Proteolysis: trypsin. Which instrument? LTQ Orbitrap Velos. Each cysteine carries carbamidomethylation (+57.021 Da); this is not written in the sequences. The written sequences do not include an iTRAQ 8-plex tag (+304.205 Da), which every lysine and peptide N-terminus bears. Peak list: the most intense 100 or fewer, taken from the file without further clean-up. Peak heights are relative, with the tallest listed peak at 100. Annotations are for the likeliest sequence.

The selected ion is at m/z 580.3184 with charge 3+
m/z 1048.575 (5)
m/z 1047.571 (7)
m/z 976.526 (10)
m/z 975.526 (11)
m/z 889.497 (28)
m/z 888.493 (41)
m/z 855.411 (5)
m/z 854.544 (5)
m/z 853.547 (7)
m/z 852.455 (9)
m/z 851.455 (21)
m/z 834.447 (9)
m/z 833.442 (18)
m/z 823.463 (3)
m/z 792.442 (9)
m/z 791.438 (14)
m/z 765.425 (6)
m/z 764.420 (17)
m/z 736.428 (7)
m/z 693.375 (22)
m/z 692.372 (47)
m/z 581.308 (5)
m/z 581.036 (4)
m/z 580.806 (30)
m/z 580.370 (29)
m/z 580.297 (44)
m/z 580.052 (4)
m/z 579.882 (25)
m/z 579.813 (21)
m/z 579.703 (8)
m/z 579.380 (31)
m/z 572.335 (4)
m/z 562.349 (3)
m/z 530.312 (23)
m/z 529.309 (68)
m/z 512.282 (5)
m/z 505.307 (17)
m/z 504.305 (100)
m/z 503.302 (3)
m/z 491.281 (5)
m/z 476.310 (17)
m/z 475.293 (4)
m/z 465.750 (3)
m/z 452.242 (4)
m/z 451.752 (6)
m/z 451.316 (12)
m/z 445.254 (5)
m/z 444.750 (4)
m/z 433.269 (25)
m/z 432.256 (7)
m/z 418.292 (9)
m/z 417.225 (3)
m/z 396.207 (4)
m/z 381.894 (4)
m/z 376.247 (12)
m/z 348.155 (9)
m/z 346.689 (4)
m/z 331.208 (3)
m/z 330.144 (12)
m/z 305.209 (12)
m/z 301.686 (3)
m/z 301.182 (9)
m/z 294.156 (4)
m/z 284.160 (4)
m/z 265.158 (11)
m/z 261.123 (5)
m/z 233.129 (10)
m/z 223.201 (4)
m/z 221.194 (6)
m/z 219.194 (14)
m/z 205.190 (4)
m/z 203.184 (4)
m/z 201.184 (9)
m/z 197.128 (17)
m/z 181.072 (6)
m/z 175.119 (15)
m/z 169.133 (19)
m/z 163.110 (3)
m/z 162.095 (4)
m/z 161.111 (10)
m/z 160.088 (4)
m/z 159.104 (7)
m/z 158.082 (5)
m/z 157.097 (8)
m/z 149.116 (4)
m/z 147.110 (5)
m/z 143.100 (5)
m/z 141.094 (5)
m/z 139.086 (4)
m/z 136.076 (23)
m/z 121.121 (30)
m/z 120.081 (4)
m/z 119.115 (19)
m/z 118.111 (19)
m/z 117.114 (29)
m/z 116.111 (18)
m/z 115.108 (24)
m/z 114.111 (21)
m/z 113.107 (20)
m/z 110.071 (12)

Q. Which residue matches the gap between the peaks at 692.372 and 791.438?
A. Between the peaks lies a gap of 99.066, matching valine (V), for which the residue mass is 99.068.

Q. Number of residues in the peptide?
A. The peptide is 14 residues long.

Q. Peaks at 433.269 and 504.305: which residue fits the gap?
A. The distance between the peaks is 71.036, which fits the residue mass of alanine (A), 71.037.

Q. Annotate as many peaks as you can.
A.
y1: 175.119
y3: 331.208
y4: 432.256
y5: 529.309
y5^2+: 265.158
y6: 692.372
y6^2+: 346.689
y7: 791.438
y8: 888.493
y8^2+: 444.750
y9: 975.526
b1: 376.247
b2: 433.269
b3: 504.305
b5: 764.420
b6: 851.455
b8: 1047.571
y5-NH3: 512.282
b6-H2O: 833.442
a3: 476.310
a5: 736.428
a6: 823.463
VG internal: 157.097
PV-CO internal: 169.133
PV internal: 197.128
PY-CO internal: 233.129
PY internal: 261.123
SPV internal: 284.160
PYS-H2O internal: 330.144
PYS internal: 348.155
Imm-Y: 136.076
reporter: 113.107
reporter: 114.111
reporter: 115.108
reporter: 116.111
reporter: 117.114
reporter: 118.111
reporter: 119.115
reporter: 121.121
b3 M+1: 505.307
y5 M+1: 530.312
y6 M+1: 693.375
b5 M+1: 765.425
y7 M+1: 792.442
b6-H2O M+1: 834.447
b6 M+1: 852.455
y8 M+1: 889.497
y9 M+1: 976.526
b8 M+1: 1048.575

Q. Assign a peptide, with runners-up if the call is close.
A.
#1 AGAPYSPVYPTVGR | 99%

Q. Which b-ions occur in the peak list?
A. b1, b2, b3, b5, b6 and b8.

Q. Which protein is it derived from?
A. Hydroxymethylglutaryl-coenzyme A synthase C-terminal domain-containing protein (PTTT1_LOCUS49128, A0A8J9SWD6), residues 42 to 55.